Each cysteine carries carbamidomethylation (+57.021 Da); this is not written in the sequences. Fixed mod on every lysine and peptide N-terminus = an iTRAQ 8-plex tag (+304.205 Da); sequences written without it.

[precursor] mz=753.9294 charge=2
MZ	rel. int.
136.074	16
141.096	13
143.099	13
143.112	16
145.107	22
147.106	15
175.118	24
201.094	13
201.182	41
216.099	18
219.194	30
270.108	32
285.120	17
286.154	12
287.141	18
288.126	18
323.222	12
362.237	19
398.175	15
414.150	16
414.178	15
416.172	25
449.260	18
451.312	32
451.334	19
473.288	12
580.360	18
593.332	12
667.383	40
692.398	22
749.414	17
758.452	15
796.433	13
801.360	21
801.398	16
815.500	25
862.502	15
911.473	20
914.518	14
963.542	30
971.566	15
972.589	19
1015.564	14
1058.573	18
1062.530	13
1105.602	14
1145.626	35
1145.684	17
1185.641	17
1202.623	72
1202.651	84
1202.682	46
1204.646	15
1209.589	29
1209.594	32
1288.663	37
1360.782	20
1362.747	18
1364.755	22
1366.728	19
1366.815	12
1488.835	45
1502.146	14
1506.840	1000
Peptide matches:
1) GSSGVGLTAAVQR, fairly high
Formula: C56[13C]7H111N20[15N]O21
Precursor error: -1.7 ppm
Explained intensity: 10%
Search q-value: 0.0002
Fragment ions:
1145.626 y12
963.542 b8
175.118 y1
692.398 b5
362.237 b1
449.260 b2
749.414 b6
758.452 y7
862.502 b7
971.566 y10
1105.602 b10
286.154 y2-NH3
473.288 y4

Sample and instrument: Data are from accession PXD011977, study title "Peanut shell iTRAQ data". The biological source of the sample is Arachis hypogaea. The sample: run type: fraction series; material: shell; extract: high-pH reversed-phase peptide fraction; itraq channels: mixed treatment conditions. Protease for the digest: trypsin. Instrument | TripleTOF 5600.